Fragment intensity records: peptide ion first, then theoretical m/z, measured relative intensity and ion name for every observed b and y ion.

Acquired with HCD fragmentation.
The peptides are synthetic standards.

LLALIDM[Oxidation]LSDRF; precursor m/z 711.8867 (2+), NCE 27
166.086	1	y1
227.175	72	b2
298.213	100	b3
322.187	8	y2
392.687	1	y6(2+)
411.297	47	b4
437.214	7	y3
450.200	1	y7(2+)
506.742	9	y8(2+)
524.246	20	y4
524.381	8	b5
563.284	10	y9(2+)
598.803	13	y10(2+)
629.347	4	b11(2+)
637.330	10	y5
639.408	2	b6
655.345	5	y11(2+)
784.366	13	y6
786.443	4	b7
899.393	60	y7
986.559	1	b9
1012.477	49	y8
1101.586	1	b10
1125.561	22	y9
1196.598	39	y10
1257.687	1	b11
1309.682	3	y11

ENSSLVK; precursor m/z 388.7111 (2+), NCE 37
147.113	100	y1
244.093	7	b2
246.181	55	y2
359.265	14	y3
446.297	13	y4
533.329	16	y5
647.372	3	y6

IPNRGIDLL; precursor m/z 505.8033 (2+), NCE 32
132.102	22	y1
211.144	3	b2
245.186	12	y2
269.658	2	b5(2+)
383.714	34	b7(2+)
440.256	6	b8(2+)
449.261	47	y8(2+)
481.288	2	b4
538.310	8	b5
651.394	7	b6
686.420	2	y6
766.421	100	b7
800.462	21	y7
879.505	22	b8
897.515	90	y8

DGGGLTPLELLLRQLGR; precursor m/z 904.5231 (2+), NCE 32
175.119	9	y1
230.077	1	b3
232.140	3	y2
287.099	9	b4
345.224	2	y3
400.183	3	b5
473.283	3	y4
484.822	10	y8(2+)
501.230	5	b6
549.343	1	y9(2+)
598.283	1	b7
629.384	1	y5
654.411	12	y11(2+)
704.935	3	y12(2+)
711.367	1	b8
742.468	1	y6
761.477	2	y13(2+)
789.988	2	y14(2+)
818.499	3	y15(2+)
847.010	100	y16(2+)
855.552	1	y7
953.494	1	b10
968.636	2	y8
1097.679	1	y9
1307.816	5	y11
1335.763	1	b13
1408.863	1	y12
1633.927	2	b16

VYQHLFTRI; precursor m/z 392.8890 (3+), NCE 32
132.102	8	y1
288.203	6	y2
389.251	17	y3
393.735	41	y6(2+)
536.319	100	y4
539.296	10	y8(2+)
649.403	73	y5
786.462	56	y6
914.521	4	y7

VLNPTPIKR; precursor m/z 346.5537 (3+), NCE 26
175.119	9	y1
213.160	22	b2
257.179	14	y4(2+)
303.214	5	y2
307.703	15	y5(2+)
327.203	6	b3
356.229	72	y6(2+)
413.251	62	y7(2+)
416.298	4	y3
469.793	15	y8(2+)
513.351	100	y4
614.398	21	y5
711.451	56	y6

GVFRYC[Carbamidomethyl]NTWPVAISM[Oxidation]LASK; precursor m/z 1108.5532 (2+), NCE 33
147.113	12	y1
234.145	40	y2
305.182	22	y3
418.266	19	y4
641.295	16	b10(2+)
652.333	19	y6
726.348	35	b12(2+)
783.361	15	b6
897.404	15	b7
998.451	22	b8
1032.576	18	y10
1184.531	100	b9
1380.652	36	b11
1564.773	21	b13

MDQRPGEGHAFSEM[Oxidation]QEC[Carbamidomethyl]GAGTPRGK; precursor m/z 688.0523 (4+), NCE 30
343.701	12	y7(2+)
452.227	32	y9(2+)
457.288	31	y4
504.719	52	b9(2+)
530.554	25	b14(3+)
531.234	17	b4
540.238	33	b10(2+)
558.336	14	y5
573.240	13	b15(3+)
613.772	17	b11(2+)
615.357	94	y6
616.254	14	b16(3+)
657.288	14	b12(2+)
686.394	34	y7
721.810	61	b13(2+)
743.416	100	y8
795.327	95	b14(2+)
814.351	20	b7
835.867	19	y15(2+)
859.357	62	b15(2+)
871.373	37	b8
871.385	37	y16(2+)
903.447	91	y9
923.878	38	b16(2+)

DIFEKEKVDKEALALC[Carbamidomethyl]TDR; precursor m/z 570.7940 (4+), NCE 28
175.119	8	y1
196.100	2	y3(2+)
229.118	15	b2
276.116	19	y4(2+)
290.146	5	y2
332.658	20	y5(2+)
368.176	3	y6(2+)
376.187	3	b3
391.194	36	y3
424.718	1	y7(2+)
464.238	1	y12(3+)
478.249	1	b12(3+)
505.229	1	b4
515.943	6	b13(3+)
539.622	11	b14(3+)
551.224	100	y4
552.782	1	b9(2+)
577.317	8	b15(3+)
588.806	2	y10(2+)
592.649	4	y15(3+)
616.830	1	b10(2+)
630.661	1	b16(3+)
635.663	4	y16(3+)
646.319	2	y11(2+)
664.308	34	y5
684.686	60	y17(3+)
716.870	11	b12(2+)
735.345	18	y6
759.901	3	y13(2+)
762.367	2	b6
773.412	15	b13(2+)
808.930	52	b14(2+)
824.422	1	y14(2+)
848.429	2	y7
865.472	10	b15(2+)
888.470	1	y15(2+)
890.462	1	b7
919.467	2	y8

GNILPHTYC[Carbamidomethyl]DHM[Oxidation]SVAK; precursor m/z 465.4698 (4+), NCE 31
147.113	25	y1
172.072	32	b2
218.150	9	y2
285.156	5	b3
317.218	1	y3
344.676	6	y6(2+)
404.250	5	y4
455.529	36	y11(3+)
482.205	29	y8(2+)
487.880	100	y12(3+)
525.575	13	y13(3+)
528.750	2	b9(2+)
551.286	7	y5
563.269	2	y14(3+)
563.736	10	y9(2+)
614.260	33	y10(2+)
682.790	27	y11(2+)
688.345	6	y6
731.316	26	y12(2+)
963.402	5	y8
1126.466	2	y9
1227.513	5	y10

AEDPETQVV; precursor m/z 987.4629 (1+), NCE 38
118.086	20	y1
201.087	64	b2
217.155	13	y2
316.114	100	b3
413.167	25	b4
542.209	22	b5
643.257	18	b6
771.316	27	b7

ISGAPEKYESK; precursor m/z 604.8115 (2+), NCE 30
147.113	6	y1
201.123	21	b2
234.145	29	y2
258.145	26	b3
329.182	19	b4
363.187	3	y3
426.235	1	b5
440.724	43	y7(2+)
476.243	7	y8(2+)
504.753	27	y9(2+)
526.251	7	y4
548.269	84	y10(2+)
555.277	1	b6
654.346	9	y5
683.372	1	b7
783.388	5	y6
846.436	2	b8
880.441	100	y7
951.478	4	y8
975.478	15	b9
1008.500	33	y9
1062.510	3	b10
1095.532	31	y10

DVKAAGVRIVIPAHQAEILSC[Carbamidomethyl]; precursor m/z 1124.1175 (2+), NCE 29
179.048	3	y1
266.081	5	y2
343.198	1	b3
379.165	4	y3
414.235	3	b4
485.272	2	b5
492.249	1	y4
621.291	1	y5
645.898	1	b13(2+)
714.428	8	b14(2+)
778.457	28	b15(2+)
797.463	2	b8
813.976	29	b16(2+)
820.387	4	y7
878.497	100	b17(2+)
910.547	2	b9
935.039	79	b18(2+)
953.022	2	y18(2+)
957.446	7	y8
991.581	64	b19(2+)
1009.615	11	b10
1017.070	3	y19(2+)
1028.483	1	y9
1035.097	26	b20(2+)
1066.604	7	y20(2+)
1122.699	64	b11
1125.536	31	y10
1219.752	2	b12
1238.620	5	y11
1290.789	11	b13
1337.688	1	y12
1427.848	13	b14
1450.772	1	y13
1555.907	5	b15
1606.873	1	y14
1626.944	2	b16
1755.986	1	b17
1762.963	2	y16